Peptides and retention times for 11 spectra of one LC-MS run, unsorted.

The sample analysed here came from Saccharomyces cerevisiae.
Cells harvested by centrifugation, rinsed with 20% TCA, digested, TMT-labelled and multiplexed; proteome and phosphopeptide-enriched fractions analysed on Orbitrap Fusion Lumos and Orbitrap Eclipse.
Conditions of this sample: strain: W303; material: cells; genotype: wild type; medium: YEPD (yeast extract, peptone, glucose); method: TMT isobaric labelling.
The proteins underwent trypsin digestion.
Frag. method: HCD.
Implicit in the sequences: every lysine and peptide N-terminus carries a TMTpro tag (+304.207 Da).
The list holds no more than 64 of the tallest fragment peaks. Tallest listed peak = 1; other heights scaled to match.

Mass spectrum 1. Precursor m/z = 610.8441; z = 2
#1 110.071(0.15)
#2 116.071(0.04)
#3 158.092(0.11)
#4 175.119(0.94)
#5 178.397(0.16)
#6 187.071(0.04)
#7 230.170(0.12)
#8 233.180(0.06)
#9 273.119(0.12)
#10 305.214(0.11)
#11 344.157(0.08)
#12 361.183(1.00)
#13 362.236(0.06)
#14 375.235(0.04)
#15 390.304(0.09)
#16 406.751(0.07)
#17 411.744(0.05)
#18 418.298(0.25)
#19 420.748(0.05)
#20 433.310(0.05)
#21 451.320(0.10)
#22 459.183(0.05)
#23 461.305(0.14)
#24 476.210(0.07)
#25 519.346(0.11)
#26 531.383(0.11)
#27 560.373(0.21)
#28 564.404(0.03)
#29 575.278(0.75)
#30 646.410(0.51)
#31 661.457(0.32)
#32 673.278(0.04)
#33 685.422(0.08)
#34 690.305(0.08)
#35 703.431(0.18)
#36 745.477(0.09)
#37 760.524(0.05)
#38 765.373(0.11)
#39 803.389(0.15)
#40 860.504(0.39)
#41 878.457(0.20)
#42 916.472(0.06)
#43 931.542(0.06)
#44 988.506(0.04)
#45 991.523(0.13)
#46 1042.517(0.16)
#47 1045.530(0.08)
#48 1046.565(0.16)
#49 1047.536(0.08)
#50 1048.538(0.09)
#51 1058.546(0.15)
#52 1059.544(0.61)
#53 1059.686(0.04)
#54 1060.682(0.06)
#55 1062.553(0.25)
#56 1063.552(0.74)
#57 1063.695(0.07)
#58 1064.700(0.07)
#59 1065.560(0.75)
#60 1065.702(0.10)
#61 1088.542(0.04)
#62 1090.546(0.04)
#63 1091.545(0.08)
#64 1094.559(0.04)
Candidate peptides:
* LLDVDADR, near certain, 99%
Annotated peaks:
  361.183 y3
  175.119 y1
  575.278 y5
  646.410 b3
  860.504 b5
  418.298 b1
  1046.565 b7
  803.389 y7
  273.119 y2-NH3
  531.383 b2
  158.092 y1-NH3
  305.214 tag ion
  745.477 b4
  390.304 a1
  344.157 y3-NH3
  690.305 y6
  476.210 y4
  931.542 b6
  459.183 y4-NH3
  187.071 internal DA
  673.278 y6-NH3
Eluted at 22.0 min

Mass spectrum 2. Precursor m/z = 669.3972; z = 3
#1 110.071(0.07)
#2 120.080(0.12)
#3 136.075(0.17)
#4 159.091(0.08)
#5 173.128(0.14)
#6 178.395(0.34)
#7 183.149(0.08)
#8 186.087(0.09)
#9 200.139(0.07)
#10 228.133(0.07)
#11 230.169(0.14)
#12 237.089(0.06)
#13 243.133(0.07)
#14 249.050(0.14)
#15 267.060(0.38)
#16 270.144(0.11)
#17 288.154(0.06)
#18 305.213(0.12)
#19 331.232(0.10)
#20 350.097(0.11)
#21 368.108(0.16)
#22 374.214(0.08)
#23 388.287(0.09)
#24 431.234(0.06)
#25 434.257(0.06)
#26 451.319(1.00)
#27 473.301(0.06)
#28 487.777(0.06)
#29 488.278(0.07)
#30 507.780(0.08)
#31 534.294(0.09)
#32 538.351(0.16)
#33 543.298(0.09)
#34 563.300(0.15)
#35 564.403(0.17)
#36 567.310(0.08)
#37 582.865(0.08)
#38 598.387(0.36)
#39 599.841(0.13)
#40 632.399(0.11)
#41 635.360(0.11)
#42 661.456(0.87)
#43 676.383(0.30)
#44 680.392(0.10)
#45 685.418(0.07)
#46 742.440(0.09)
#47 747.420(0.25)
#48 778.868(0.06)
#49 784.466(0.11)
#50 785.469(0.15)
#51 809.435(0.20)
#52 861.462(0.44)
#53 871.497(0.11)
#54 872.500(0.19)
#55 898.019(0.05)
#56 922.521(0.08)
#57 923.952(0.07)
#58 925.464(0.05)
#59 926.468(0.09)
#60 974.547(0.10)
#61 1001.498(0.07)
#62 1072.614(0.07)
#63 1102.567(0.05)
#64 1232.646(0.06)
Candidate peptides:
* EEIANLGSNIPLK, near certain, 99%
Annotated peaks:
  451.319 y1
  661.456 y3
  861.462 b5
  676.383 b3
  747.420 b4
  564.403 y2
  563.300 b2
  305.213 tag ion
  331.232 y3++
  974.547 b6
  434.257 b1
  1232.646 b9
Eluted at 49.0 min

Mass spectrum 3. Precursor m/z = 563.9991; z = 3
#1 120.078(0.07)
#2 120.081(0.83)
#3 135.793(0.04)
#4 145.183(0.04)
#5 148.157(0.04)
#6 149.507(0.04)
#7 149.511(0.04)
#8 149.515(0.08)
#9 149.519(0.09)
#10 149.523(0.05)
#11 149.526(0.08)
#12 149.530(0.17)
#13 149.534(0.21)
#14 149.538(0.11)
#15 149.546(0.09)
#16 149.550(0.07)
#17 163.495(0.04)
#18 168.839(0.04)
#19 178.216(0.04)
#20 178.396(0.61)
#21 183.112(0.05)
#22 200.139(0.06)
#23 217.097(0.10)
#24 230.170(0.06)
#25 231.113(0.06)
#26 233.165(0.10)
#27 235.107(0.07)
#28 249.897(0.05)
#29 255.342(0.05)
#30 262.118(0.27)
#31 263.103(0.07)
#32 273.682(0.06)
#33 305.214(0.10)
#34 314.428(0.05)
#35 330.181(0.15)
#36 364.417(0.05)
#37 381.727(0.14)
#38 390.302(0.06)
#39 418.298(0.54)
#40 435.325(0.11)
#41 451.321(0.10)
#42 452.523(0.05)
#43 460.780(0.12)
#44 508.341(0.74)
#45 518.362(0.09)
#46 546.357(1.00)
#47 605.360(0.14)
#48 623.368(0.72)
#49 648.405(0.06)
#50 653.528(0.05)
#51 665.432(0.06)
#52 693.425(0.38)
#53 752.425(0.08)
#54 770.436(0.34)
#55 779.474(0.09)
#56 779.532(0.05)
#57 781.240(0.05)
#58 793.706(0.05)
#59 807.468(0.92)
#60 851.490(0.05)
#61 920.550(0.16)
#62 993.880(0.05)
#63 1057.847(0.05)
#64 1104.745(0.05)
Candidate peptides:
* LQFNLFDGK, near certain, 99%
Annotated peaks:
  546.357 b2
  807.468 b4
  120.081 immonium F
  508.341 y2
  623.368 y3
  418.298 b1
  693.425 b3
  770.436 y4
  262.118 internal FN
  920.550 b5
  605.360 y3-H2O
  305.214 tag ion
  451.321 y1
  779.474 a4
  518.362 a2
  752.425 y4-H2O
  235.107 internal FD-CO
  263.103 internal FD
  665.432 a3
  390.302 a1
Eluted at 62.1 min

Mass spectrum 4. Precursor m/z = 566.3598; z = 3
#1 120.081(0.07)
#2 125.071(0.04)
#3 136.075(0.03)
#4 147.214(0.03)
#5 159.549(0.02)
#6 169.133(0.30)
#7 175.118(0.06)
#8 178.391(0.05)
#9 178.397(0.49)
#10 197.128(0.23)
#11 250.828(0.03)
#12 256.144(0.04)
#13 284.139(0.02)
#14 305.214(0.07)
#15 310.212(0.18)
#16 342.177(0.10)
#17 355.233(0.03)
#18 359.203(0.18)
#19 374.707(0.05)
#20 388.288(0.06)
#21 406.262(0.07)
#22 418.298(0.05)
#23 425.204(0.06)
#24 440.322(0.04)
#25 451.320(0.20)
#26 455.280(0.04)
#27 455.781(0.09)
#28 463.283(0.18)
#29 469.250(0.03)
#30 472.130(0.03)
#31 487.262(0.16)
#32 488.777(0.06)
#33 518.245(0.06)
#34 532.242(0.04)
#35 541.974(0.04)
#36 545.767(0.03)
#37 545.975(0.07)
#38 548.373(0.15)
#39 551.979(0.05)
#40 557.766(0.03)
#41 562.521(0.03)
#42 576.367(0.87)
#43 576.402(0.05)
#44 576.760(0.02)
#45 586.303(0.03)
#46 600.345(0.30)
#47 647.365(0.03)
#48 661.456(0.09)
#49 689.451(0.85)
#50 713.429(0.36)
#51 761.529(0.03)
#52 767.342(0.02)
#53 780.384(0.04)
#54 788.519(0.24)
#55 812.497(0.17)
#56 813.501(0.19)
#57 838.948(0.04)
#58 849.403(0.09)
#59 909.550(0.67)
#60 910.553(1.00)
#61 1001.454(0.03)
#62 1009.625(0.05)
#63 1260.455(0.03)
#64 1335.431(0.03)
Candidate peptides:
* TGLIVPVLLQPSR, near certain, 99%
Annotated peaks:
  576.367 b3
  689.451 b4
  909.550 y8
  713.429 y6
  169.133 internal VP-CO
  600.345 y5
  788.519 b5
  197.128 internal VP
  310.212 internal IVP
  463.283 b2
  359.203 y3
  812.497 y7
  487.262 y4
  548.373 a3
  342.177 y3-NH3
  661.456 a4
  406.262 b1
  305.214 tag ion
  175.118 y1
  455.280 y8++
  469.250 y4-H2O
  355.233 internal LLQ
Eluted at 68.0 min

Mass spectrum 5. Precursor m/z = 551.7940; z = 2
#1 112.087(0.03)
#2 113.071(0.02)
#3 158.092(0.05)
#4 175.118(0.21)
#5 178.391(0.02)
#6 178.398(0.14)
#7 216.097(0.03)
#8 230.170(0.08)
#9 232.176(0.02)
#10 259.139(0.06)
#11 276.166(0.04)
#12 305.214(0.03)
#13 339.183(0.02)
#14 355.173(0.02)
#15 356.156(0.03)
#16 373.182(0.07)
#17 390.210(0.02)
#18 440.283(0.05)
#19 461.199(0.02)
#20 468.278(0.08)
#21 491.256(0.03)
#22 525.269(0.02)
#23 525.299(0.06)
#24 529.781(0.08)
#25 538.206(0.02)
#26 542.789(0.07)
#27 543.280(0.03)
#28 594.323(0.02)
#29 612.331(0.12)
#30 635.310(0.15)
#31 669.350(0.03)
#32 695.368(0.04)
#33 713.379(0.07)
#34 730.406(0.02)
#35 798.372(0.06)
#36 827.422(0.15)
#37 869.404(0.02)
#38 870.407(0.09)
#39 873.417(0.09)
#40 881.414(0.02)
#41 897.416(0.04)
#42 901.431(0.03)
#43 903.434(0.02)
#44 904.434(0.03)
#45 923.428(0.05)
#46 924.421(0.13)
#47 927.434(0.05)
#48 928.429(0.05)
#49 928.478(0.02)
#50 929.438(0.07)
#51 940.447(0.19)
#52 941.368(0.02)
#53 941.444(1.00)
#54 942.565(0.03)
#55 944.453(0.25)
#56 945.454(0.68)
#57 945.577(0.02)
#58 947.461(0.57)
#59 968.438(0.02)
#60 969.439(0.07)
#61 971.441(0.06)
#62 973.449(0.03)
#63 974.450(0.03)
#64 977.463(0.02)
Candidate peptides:
* YGSTNTR, near certain, 99%
Annotated peaks:
  175.118 y1
  827.422 b5
  635.310 y6
  612.331 b3
  468.278 b1
  373.182 y3-NH3
  713.379 b4
  542.789 precursor-H2O++
  259.139 y2-NH3
  525.299 b2
  158.092 y1-NH3
  440.283 a1
  695.368 b4-H2O
  276.166 y2
  543.280 precursor-NH3++
  112.087 immonium R-NH3
  491.256 y4
  305.214 tag ion
  390.210 y3
  594.323 b3-H2O
Eluted at 4.4 min

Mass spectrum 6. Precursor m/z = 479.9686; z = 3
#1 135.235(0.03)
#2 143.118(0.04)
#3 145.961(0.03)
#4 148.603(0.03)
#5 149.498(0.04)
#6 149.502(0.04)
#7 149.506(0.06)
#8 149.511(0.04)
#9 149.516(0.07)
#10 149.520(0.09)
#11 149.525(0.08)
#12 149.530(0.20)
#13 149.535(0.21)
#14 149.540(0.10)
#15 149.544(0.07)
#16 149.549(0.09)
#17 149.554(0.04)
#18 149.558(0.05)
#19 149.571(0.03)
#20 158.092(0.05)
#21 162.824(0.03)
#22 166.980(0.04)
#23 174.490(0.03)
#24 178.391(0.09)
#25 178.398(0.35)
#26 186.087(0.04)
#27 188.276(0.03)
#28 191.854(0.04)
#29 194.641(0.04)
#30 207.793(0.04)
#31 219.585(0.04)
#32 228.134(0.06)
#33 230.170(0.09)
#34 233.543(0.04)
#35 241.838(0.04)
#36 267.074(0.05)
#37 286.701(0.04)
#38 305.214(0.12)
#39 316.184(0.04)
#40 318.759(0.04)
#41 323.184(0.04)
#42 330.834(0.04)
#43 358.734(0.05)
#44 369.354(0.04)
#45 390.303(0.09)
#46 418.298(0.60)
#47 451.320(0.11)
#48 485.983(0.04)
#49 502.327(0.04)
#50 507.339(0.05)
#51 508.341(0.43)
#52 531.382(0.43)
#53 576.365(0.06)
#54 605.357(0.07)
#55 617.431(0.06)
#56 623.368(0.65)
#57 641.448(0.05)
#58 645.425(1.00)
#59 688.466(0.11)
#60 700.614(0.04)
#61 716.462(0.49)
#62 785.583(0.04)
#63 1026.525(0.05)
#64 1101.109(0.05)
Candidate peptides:
* LINAVDGK, near certain, 99%
Annotated peaks:
  645.425 b3
  623.368 y3
  418.298 b1
  716.462 b4
  531.382 b2
  508.341 y2
  305.214 tag ion
  451.320 y1
  688.466 a4
  390.303 a1
  605.357 y3-H2O
  617.431 a3
  228.134 internal IN
  158.092 internal NA-CO
  186.087 internal NA
Eluted at 29.0 min

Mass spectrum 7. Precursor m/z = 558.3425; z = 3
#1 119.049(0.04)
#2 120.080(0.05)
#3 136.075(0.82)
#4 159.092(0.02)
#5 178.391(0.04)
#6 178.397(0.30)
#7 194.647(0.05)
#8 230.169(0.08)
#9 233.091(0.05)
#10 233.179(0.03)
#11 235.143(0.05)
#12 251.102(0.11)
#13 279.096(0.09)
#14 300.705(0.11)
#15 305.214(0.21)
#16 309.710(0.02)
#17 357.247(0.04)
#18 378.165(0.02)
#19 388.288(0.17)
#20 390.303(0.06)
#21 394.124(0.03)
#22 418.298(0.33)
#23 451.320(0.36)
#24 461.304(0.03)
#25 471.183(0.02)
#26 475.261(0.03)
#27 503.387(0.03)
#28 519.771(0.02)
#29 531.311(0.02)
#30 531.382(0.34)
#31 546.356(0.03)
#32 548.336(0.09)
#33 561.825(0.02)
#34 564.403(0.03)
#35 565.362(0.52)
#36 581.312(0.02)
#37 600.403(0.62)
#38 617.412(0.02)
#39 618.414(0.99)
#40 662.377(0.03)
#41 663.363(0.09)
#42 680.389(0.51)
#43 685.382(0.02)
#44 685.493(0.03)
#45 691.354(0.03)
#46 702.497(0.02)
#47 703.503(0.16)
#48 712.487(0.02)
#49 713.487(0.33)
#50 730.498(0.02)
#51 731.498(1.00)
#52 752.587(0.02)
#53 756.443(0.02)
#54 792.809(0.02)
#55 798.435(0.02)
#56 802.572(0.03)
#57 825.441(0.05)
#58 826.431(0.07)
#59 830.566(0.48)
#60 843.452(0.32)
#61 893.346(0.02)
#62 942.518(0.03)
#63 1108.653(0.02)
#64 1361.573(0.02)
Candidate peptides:
* LISLVYDNK, near certain, 99%
Annotated peaks:
  731.498 b4
  618.414 b3
  136.075 immonium Y
  600.403 b3-H2O
  565.362 y2
  680.389 y3
  830.566 b5
  451.320 y1
  531.382 b2
  418.298 b1
  713.487 b4-H2O
  843.452 y4
  305.214 tag ion
  703.503 a4
  251.102 internal YD-CO
  548.336 y2-NH3
  279.096 internal YD
  663.363 y3-NH3
  826.431 y4-NH3
  390.303 a1
  825.441 y4-H2O
  942.518 y5
  802.572 a5
  503.387 a2
  662.377 y3-H2O
  1108.653 b7
  378.165 internal VYD
Eluted at 57.8 min

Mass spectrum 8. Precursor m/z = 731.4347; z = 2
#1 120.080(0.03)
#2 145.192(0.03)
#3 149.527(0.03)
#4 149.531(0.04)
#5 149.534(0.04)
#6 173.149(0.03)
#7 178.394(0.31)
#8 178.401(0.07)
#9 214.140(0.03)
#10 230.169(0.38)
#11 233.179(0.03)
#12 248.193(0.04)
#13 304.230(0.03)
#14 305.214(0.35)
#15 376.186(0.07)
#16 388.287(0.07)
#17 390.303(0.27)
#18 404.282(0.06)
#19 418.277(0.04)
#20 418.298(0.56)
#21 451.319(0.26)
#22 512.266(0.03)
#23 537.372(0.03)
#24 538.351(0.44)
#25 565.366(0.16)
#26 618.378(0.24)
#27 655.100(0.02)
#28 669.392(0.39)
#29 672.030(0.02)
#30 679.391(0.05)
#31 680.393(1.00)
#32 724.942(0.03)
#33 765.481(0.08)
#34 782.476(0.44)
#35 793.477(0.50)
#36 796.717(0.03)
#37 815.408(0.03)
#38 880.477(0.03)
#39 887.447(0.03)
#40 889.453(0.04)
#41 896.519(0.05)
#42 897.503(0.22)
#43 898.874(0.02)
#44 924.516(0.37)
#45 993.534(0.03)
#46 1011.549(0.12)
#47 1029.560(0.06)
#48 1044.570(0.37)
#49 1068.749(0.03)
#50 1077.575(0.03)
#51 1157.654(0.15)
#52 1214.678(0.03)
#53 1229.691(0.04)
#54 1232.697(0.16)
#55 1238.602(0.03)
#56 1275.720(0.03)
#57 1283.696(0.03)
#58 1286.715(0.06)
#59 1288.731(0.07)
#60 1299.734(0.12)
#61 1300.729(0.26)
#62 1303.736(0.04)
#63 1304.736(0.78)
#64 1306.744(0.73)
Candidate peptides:
* LFDIMSK, near certain, 99%
Annotated peaks:
  680.393 b3
  418.298 b1
  793.477 b4
  538.351 y2
  782.476 y4
  669.392 y3
  1044.570 y6
  924.516 b5
  305.214 tag ion
  390.303 a1
  451.319 y1
  897.503 y5
  565.366 b2
  1011.549 b6
  765.481 a4
  376.186 internal FDI
  896.519 a5
  537.372 a2
  120.080 immonium F
  880.477 y5-NH3
  993.534 b6-H2O
Eluted at 58.9 min

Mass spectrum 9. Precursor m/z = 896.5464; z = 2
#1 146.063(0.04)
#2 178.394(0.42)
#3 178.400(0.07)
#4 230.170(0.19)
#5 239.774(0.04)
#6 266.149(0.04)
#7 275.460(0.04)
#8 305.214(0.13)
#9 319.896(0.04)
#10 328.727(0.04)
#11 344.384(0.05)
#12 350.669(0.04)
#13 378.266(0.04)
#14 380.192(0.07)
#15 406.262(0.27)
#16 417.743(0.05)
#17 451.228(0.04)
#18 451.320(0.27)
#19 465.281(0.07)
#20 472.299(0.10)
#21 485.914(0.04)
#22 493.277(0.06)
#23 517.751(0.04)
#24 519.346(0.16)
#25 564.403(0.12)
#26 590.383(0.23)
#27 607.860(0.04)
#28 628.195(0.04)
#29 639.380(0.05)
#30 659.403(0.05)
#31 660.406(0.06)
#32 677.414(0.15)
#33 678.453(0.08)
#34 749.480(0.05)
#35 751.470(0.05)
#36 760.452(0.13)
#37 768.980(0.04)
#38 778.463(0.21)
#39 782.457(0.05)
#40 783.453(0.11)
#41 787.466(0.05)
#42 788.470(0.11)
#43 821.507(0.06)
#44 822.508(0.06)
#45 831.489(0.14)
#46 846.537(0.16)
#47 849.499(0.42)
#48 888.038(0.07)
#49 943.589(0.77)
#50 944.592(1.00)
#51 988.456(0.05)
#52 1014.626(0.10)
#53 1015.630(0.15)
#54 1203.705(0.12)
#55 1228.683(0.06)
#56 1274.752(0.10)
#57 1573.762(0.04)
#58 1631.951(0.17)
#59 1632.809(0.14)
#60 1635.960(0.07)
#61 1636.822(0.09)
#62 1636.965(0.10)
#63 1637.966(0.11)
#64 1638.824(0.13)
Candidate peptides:
* TIASTAPPANIK, near certain, 99%
Annotated peaks:
  943.589 y6
  849.499 b6
  451.320 y1
  406.262 b1
  590.383 b3
  778.463 b5
  519.346 b2
  846.537 y5
  677.414 b4
  831.489 b6-H2O
  760.452 b5-H2O
  305.214 tag ion
  564.403 y2
  1014.626 y7
  472.299 y6++
  678.453 y3
  380.192 internal PPAN
  888.038 precursor-NH3++
  822.508 a6 isotope
  493.277 internal PPANI
  821.507 a6
  1228.683 b10
  659.403 b4-H2O
  749.480 y4
  378.266 a1
  266.149 internal APP
Eluted at 22.3 min

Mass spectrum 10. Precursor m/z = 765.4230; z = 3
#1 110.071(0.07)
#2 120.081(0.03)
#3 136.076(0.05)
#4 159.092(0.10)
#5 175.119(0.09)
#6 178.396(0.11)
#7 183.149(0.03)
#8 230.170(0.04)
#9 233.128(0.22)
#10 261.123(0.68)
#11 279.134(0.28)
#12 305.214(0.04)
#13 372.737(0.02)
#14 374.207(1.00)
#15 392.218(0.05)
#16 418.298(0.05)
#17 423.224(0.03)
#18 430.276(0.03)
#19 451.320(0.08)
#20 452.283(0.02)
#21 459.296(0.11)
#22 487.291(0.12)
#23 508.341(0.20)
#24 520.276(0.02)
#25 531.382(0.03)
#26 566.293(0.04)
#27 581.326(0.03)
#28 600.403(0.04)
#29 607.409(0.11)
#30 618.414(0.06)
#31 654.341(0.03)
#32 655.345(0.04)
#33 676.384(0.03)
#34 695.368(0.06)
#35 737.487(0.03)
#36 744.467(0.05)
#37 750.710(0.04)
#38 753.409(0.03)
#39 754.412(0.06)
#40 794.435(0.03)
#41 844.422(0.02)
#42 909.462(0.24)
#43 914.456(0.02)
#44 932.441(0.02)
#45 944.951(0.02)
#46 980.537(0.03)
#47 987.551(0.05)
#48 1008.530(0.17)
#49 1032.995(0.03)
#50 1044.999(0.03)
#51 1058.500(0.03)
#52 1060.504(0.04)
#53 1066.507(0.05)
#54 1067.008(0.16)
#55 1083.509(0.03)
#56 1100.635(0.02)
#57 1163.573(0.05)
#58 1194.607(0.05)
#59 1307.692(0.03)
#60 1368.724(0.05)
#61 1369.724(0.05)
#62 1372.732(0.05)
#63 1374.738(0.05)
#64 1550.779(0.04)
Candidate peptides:
* FENVDVWLNEHVGK, very likely, 90%
Annotated peaks:
  909.462 b5
  508.341 y2
  1008.530 b6
  607.409 y3
  159.092 immonium W
  451.320 y1
  110.071 immonium H
  695.368 b3
  987.551 y6
  1194.607 b7
  744.467 y4
  305.214 tag ion
  1550.779 b10
  120.081 immonium F
  794.435 b4
  581.326 b2
  980.537 a6
  1307.692 b8
  1100.635 y7
  452.283 b1
  372.737 y4++
  844.422 b11++
Eluted at 58.8 min

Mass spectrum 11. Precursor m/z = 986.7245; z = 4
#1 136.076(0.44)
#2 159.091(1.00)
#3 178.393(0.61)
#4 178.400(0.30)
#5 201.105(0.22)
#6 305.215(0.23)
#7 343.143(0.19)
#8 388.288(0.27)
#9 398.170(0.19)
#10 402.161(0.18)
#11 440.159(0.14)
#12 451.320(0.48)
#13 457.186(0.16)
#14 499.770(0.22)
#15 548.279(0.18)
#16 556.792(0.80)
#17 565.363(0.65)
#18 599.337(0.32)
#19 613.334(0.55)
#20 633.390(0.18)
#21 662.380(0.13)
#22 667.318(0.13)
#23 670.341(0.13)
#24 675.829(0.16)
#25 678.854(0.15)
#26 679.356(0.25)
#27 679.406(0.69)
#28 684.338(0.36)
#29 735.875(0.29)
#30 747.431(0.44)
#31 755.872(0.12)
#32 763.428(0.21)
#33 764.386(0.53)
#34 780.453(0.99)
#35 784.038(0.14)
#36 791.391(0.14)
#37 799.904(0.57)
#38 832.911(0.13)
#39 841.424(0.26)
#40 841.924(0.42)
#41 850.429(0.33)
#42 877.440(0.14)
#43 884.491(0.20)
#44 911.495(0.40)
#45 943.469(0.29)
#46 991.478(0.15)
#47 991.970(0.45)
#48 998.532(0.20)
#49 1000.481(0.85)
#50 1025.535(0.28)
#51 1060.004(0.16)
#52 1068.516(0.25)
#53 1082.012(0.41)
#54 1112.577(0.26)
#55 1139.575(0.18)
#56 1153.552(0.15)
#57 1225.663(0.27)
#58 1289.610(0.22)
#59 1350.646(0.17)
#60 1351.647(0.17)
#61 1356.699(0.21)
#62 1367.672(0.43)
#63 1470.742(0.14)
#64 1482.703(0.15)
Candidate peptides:
* NTLNHNNIMNGATANDYWLDPMNNMTNNK, near certain, 99%
Annotated peaks:
  159.091 immonium W
  780.453 y4
  1000.481 b16++
  556.792 b7++
  679.406 y3
  565.363 y2
  799.904 b12++
  613.334 b8++
  764.386 b11++
  451.320 y1
  991.970 b16-NH3++
  136.076 immonium Y
  747.431 b4
  1367.672 y9
  841.924 b13-H2O++ isotope
  1082.012 b17++
  911.495 y5
  684.338 y9++
  850.429 b13++
  735.875 b10++
  1025.535 y6
  1225.663 b8
  841.424 b13-H2O++
  1112.577 b7
  305.215 tag ion
  499.770 b6++
  1356.699 b9
  763.428 y4-NH3
  884.491 b5
  998.532 b6
  343.143 internal PMN
  548.279 b7-NH3++
  633.390 b3
  402.161 internal TAND
  1139.575 y7
  1351.647 y9-NH3 isotope
  1350.646 y9-NH3
  675.829 y9-NH3++
  457.186 internal PMNN
  678.854 b9++
  1482.703 y10
  991.478 b16-H2O++
  877.440 b14-NH3++
  791.391 b12-NH3++
  1470.742 b10
  662.380 y3-NH3
  670.341 b9-NH3++
  755.872 b11-NH3++
Eluted at 55.3 min